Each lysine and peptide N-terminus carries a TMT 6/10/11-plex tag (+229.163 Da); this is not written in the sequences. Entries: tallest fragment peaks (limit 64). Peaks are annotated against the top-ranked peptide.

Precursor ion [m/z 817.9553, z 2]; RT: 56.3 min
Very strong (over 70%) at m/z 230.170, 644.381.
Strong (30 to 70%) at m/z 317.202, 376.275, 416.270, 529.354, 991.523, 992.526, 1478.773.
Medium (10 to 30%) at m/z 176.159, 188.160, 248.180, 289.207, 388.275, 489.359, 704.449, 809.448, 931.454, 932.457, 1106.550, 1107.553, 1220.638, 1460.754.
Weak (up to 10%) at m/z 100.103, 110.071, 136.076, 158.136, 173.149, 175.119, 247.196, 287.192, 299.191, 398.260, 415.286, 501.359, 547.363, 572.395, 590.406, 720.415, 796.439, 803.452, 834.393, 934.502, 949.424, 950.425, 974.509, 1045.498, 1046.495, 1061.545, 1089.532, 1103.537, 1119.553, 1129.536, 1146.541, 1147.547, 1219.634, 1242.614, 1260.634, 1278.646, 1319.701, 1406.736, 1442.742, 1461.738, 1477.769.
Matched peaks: y1 +K 376.275, y2 +I 489.359, y3 +T 590.406, y4 +N 704.449, y6 +N(deam)D 934.502, y7 +G 991.523, y8 +N(deam) 1106.550, y9 +L 1219.634, b1 +S 317.202, b2 +V 416.270, b3 +L 529.354, b4 +N(deam) 644.381, b7 +GN(deam)D 931.454, b8 +N 1045.498, b9 +T 1146.541, y3-H2O 572.395, y8-NH3 1089.532, b2-H2O 398.260, b10-NH3 1242.614, a1 289.207, a2 388.275, a3 501.359, cleaved tag 230.170, b8 isotope 1046.495
Candidates, best first: {"SVLN(deam)GN(deam)DNTIK": "high, 99%"}
Modified residues: deamidation on N4 and deamidation on N6
Chemical formula: C64[13C]8H121N15[15N]2O25
Cleavages seen: 9 of 10
Measured neutral mass: 1633.896 Da
Residues whose order the peaks leave open: N6-D7

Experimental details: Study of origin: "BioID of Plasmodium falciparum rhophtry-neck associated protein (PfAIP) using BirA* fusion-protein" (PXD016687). Sample species: Plasmodium falciparum. Experimental condition: material: schizont-infected erythrocytes; genotype: PfAIP-2xFKBP-GFP with mCherry-FRB-BirA* ligase; extract: streptavidin enrichment of biotinylated proteins; method: TMT labelling, nanoLC-MS/MS Q Exactive Plus, positive DDA; mixed samples: rapalog-treated and untreated. Proteins were proteolysed with trypsin.